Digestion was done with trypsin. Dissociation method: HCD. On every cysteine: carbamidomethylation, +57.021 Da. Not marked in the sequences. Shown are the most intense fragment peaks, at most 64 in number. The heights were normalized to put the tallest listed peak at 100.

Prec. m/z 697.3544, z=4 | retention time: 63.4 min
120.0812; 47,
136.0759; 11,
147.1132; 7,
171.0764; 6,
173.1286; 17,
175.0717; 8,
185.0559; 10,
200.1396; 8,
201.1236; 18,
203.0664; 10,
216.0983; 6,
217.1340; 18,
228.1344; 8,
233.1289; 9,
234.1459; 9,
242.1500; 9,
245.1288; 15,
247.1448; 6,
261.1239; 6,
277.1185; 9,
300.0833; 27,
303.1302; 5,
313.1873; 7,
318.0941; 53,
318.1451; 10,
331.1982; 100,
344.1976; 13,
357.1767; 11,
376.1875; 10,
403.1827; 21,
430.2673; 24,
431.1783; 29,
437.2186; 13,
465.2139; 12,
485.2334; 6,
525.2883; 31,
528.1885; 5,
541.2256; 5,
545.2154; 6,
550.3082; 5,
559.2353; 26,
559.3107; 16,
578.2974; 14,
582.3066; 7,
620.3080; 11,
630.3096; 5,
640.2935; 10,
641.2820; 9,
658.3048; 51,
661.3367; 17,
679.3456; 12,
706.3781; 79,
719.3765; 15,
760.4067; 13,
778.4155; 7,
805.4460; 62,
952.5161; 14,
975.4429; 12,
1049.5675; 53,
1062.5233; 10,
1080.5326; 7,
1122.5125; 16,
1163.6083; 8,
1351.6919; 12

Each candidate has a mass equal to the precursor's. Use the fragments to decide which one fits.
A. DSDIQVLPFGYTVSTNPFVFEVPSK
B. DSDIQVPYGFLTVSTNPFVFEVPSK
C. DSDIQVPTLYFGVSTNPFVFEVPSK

B (DSDIQVPYGFLTVSTNPFVFEVPSK). b and y ions matched: 18 for A, 20 for B and 18 for C.

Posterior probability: 0.99
Explained peaks:
y3+: 331.1982
y6+: 706.3781
y7+: 805.4460
b3+: 318.0941
y9+: 1049.5675
b6+: 658.3048
immonium F: 120.0812
y9++: 525.2883
b4+: 431.1783
b3-H2O+: 300.0833
b5+: 559.2353
y4+: 430.2673
a4+: 403.1827
int. PF-CO: 217.1340
int. TV: 201.1236
int. TV-CO: 173.1286
y5+: 559.3107
b10+: 1122.5125
int. PF: 245.1288
int. PFVFEV: 719.3765
int. PYGFL: 578.2974
y8+: 952.5161
int. PFV: 344.1976
y12+: 1351.6919
int. PYGFLT: 679.3456
int. PYGF: 465.2139
b9+: 975.4429
int. DIQ: 357.1767
int. PFVFE: 620.3080
immonium Y: 136.0759
b2-H2O+: 185.0559
int. VFE: 376.1875
int. PYG: 318.1451
b2+: 203.0664
b6-H2O+: 640.2935
int. IQ: 242.1500
b6-NH3+: 641.2820
int. PY-CO: 233.1289
int. FE: 277.1185
y2+: 234.1459
int. QV-CO: 200.1396
y10+: 1163.6083
int. QV: 228.1344
a2+: 175.0717
y3-H2O+: 313.1873
y10++: 582.3066
y1+: 147.1132
int. PY: 261.1239
int. TN: 216.0983
int. FV: 247.1448
a6+: 630.3096
b5-H2O+: 541.2256
int. STN: 303.1302